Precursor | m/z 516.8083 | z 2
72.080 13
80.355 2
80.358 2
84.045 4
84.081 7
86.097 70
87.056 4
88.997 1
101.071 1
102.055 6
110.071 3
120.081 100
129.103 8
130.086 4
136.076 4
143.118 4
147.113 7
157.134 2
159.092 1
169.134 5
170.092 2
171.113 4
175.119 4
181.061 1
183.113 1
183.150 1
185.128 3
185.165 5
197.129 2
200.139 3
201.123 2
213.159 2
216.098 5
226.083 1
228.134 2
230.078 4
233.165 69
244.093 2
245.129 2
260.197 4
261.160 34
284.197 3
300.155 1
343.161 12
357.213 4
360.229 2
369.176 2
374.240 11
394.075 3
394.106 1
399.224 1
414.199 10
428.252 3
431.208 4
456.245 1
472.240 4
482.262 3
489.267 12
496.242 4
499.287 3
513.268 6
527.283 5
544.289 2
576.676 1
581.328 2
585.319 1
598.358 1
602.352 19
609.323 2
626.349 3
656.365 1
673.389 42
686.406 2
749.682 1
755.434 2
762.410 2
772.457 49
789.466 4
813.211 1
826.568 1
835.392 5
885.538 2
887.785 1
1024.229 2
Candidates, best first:
1. FLVALDNIK | 0.99
Elemental formula: C49H81N11O13
Share of listed intensity explained: 82%
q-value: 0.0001
Taxon: Schistosoma mansoni
Observed mass: 1031.602 Da
Order taken from the database: none
Interpreted peaks: 147.113: y1, 260.197: y2, 374.240: y3, 489.267: y4, 602.352: y5, 673.389: y6, 772.457: y7, 885.538: y8, 261.160: b2, 360.229: b3, 129.103: y1-H2O, 130.086: y1-NH3, 357.213: y3-NH3, 472.240: y4-NH3, 585.319: y5-NH3, 656.365: y6-NH3, 755.434: y7-NH3, 233.165: a2, 143.118: int. VA-CO, 157.134: int. AL-CO, 171.113: int. VA, 185.128: int. AL, 185.165: int. LV-CO, 200.139: int. NI-CO, 213.159: int. LV, 228.134: int. NI, 230.078: int. DN, 284.197: int. LVA, 300.155: int. ALD, 343.161: int. LDN, 399.224: int. VALD, 414.199: int. ALDN, 456.245: int. LDNI, 72.080: imm V, 84.081: imm K-NH3, 86.097: imm L/I, 87.056: imm N, 120.081: imm F

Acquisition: The origin of the sample is Schistosoma mansoni. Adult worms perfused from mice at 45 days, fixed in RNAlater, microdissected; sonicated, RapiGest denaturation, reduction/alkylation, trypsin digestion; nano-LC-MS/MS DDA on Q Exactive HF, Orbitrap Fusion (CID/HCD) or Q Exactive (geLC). Experimental condition: material: esophageal fragment; time: adult, 45 days after mouse infection. The proteins underwent trypsin digestion.